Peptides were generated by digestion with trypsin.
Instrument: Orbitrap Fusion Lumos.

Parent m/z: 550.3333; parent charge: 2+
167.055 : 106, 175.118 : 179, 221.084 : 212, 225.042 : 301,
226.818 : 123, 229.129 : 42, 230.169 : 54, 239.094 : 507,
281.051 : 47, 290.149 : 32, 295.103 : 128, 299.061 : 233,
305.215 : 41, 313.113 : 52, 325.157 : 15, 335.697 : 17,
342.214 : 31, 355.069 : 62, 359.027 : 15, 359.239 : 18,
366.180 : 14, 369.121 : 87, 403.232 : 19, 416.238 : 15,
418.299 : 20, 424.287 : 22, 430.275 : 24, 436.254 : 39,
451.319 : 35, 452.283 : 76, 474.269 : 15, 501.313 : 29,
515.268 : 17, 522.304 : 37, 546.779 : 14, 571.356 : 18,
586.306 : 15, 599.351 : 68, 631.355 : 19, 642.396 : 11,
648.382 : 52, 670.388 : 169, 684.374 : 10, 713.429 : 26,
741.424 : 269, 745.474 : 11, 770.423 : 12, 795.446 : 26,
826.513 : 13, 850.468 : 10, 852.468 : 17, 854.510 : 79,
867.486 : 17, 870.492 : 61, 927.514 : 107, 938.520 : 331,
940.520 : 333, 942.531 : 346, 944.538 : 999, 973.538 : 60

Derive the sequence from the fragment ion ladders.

The precursor is at m/z 550.3333, its charge is 2+, and its neutral mass is 1098.652 Da.

y series (read from the C-terminus; start 19.018, water plus a proton):
y1 175.118: +156.100 = R
y3 359.239: +184.121 = a gap (could be A + L/I, in either order)
y4 430.275: +71.036 = A
y5 501.313: +71.038 = A
y6 648.382: +147.069 = F
Last y ion to whole peptide (MH+): 451.28 = F with the terminal +304.21

The b-ion series, read from the N-terminus, with a start of 1.007 (one proton):
b1 452.283: +451.276 = F with the terminal +304.21
b2 599.351: +147.068 = F
b3 670.388: +71.037 = A
b4 741.424: +71.036 = A
b5 854.510: +113.086 = L/I
From the final b ion to the whole peptide (MH+ minus water): 227.14 = a gap (could be A + R, or L/I + N, or Q + V, in either order)

The complement of y 175.118 lies 71.04 from b 854.510: A

Result: [TMTpro]-FFAALAR, 1098.651 Da (calculated). Caveat: nothing in these steps tells L from I.

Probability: 0.99
Peak labels: 175.118 = y1, 229.129 = y2-NH3, 305.215 = whole tag, 342.214 = y3-NH3, 359.239 = y3, 424.287 = a1, 430.275 = y4, 452.283 = b1, 501.313 = y5, 571.356 = a2, 599.351 = b2, 631.355 = y6-NH3, 642.396 = a3, 648.382 = y6, 670.388 = b3, 713.429 = a4, 741.424 = b4, 826.513 = a5, 854.510 = b5